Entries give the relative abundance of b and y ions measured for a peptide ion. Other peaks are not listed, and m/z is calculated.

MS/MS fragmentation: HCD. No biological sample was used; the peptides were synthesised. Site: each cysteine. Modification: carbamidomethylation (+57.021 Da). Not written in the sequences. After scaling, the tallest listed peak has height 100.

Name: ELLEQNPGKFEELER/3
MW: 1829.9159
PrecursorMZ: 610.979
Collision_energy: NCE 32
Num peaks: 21
175.119 16 y1+
243.134 56 b2+
304.162 6 y2+
356.218 3 b3+
417.246 15 y3+
475.751 9 y7++
504.261 11 y8++
546.288 27 y4+
552.788 100 y9++
609.809 34 y10++
673.839 24 y11++
675.331 26 y5+
738.360 57 y12++
794.902 61 y13++
822.399 50 y6+
824.415 2 b7+
851.444 3 y14++
950.494 6 y7+
1007.516 11 y8+
1104.568 43 y9+
1218.611 7 y10+

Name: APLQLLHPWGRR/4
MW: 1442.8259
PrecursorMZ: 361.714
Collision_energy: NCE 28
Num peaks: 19
169.097 5 b2+
175.119 11 y1+
224.463 6 y5+++
270.149 7 y6+++
287.664 4 y4++
307.844 1 y7+++
336.190 100 y5++
345.538 2 y8+++
388.242 4 y3+
404.720 24 y6++
425.919 6 y10+++
458.270 7 y11+++
461.262 21 y7++
517.804 62 y8++
523.324 1 b5+
574.321 8 y4+
581.833 56 y9++
638.375 23 y10++
671.374 9 y5+

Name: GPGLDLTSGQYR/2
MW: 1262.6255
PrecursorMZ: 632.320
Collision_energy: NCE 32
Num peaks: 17
155.081 18 b2+
175.119 8 y1+
212.103 46 b3+
325.187 11 b4+
338.182 3 y2+
440.214 13 b5+
466.241 2 y3+
523.262 12 y4+
553.298 3 b6+
603.809 16 y11++
610.294 33 y5+
654.346 2 b7+
711.342 62 y6+
824.426 50 y7+
939.453 100 y8+
1052.537 13 y9+
1109.559 35 y10+

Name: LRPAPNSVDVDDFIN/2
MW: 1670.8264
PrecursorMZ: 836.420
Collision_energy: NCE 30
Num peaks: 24
133.061 50 y1+
246.145 68 y2+
270.192 54 b2+
368.709 6 b7++
393.213 5 y3+
418.243 5 b8++
438.282 35 b4+
475.756 41 b9++
525.291 24 b10++
582.804 15 b11++
640.318 86 b12++
649.378 16 b6+
713.852 43 b13++
736.410 14 b7+
770.394 9 b14++
835.478 44 b8+
950.505 61 b9+
1049.574 20 b10+
1164.601 21 b11+
1234.559 2 y11+
1279.628 100 b12+
1402.649 4 y13+
1426.696 75 b13+
1539.780 6 b14+

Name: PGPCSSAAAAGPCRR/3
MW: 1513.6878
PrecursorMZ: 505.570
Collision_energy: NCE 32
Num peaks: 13
155.081 10 b2+
175.119 4 y1+
323.166 1 y5++
412.165 2 b4+
429.722 2 y8++
465.240 3 y9++
508.756 12 y10++
552.272 44 y11++
632.288 47 y12++
680.814 48 y13++
709.325 100 y14++
728.303 2 b8+
799.340 1 b9+

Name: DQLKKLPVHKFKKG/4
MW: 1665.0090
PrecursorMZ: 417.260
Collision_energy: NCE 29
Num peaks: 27
204.134 8 y2+
244.093 18 b2+
304.200 7 y5++
314.196 21 y8+++
332.229 3 y3+
351.890 5 y9+++
357.177 5 b3+
363.729 17 b6++
372.729 18 y6++
394.589 2 y10+++
396.580 3 b10+++
422.264 8 y7++
437.287 5 y11+++
461.790 5 b8++
470.790 100 y8++
474.982 26 y12+++
479.298 9 y4+
488.301 1 b12+++
517.668 3 y13+++
527.332 11 y9++
591.380 7 y10++
607.393 7 y5+
613.367 7 b5+
655.427 2 y11++
726.451 3 b6+
744.452 7 y6+
940.573 1 y8+

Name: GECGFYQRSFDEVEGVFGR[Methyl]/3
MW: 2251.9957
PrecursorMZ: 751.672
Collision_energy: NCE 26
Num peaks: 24
187.071 14 b2+
246.156 6 y2+
347.102 14 b3+
389.216 4 y7++
393.224 25 y3+
404.123 4 b4+
492.293 4 y4+
549.314 73 y5+
551.192 11 b5+
674.275 18 b11++
678.357 86 y6+
706.352 24 y12++
714.255 5 b6+
738.796 34 b12++
770.381 27 y13++
777.425 21 y7+
788.330 15 b13++
851.913 77 y14++
906.468 16 y8+
925.447 31 y15++
953.958 100 y16++
1021.495 21 y9+
1033.973 51 y17++
1476.585 6 b12+

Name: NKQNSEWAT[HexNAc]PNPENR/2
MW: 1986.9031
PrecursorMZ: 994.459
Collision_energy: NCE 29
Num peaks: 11
175.119 7 y1+
243.145 24 b2+
289.162 17 y2+
371.204 19 b3+
515.257 27 y4+
701.321 19 b6+
726.353 100 y6+
887.401 17 b7+
958.438 25 b8+
1030.480 7 y7+
1287.596 7 y9+

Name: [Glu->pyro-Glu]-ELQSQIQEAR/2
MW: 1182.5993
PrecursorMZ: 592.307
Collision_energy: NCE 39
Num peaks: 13
175.119 51 y1+
225.123 49 b2+
246.156 87 y2+
353.182 100 b3+
375.199 46 y3+
440.214 19 b4+
503.257 100 y4+
568.273 3 b5+
616.341 100 y5+
681.357 2 b6+
744.400 37 y6+
831.432 94 y7+
959.490 3 y8+